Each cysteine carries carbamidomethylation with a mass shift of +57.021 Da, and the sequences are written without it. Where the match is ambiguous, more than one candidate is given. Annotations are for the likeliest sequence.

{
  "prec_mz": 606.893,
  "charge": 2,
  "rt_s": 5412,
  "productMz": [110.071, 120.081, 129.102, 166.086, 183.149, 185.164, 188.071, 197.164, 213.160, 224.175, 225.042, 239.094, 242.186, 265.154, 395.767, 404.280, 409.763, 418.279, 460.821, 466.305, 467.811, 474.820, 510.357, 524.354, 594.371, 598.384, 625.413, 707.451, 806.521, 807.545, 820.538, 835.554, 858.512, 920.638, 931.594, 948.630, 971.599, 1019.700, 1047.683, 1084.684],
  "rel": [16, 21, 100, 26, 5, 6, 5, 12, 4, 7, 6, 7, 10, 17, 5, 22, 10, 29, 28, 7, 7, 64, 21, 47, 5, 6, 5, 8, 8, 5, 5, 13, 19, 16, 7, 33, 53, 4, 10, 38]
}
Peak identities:
120.08 → imm. F
166.09 → y1
185.16 → IV-CO internal
213.16 → IV internal
224.18 → b2-H2O
242.19 → b2
265.15 → y2
409.76 → b7-NH3²⁺
418.28 → b7²⁺
466.31 → b8-NH3²⁺
474.82 → b8²⁺
524.35 → b9²⁺
598.38 → prec-NH3²⁺
625.41 → b5
835.55 → b7
858.51 → y7
920.64 → a8
931.59 → b8-NH3
948.63 → b8
971.60 → y8
1084.68 → y9
Top hit: KLINRPIIVF, probability 99%
Calculated monoisotopic mass: 1211.7754 Da; Backbone bonds with an ion: 7 of 9; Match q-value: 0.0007; Source protein: Fascin (FSCN1, Q16658); Protein positions: 379-388; Observed mass: 1211.771 Da; Peptide ends: one end was not made by the enzyme

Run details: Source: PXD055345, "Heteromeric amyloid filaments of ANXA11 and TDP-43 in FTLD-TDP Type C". The sample material stems from Homo sapiens. The sample: material: prefrontal cortex, sarkosyl-insoluble filament extract; clinical group: FTLD-TDP type C; extract: sarkosyl-insoluble, chymotrypsin digest; fraction: 5. The digestion used chymotrypsin. The measurements used Q Exactive Plus as the mass spectrometer and HCD for fragmentation.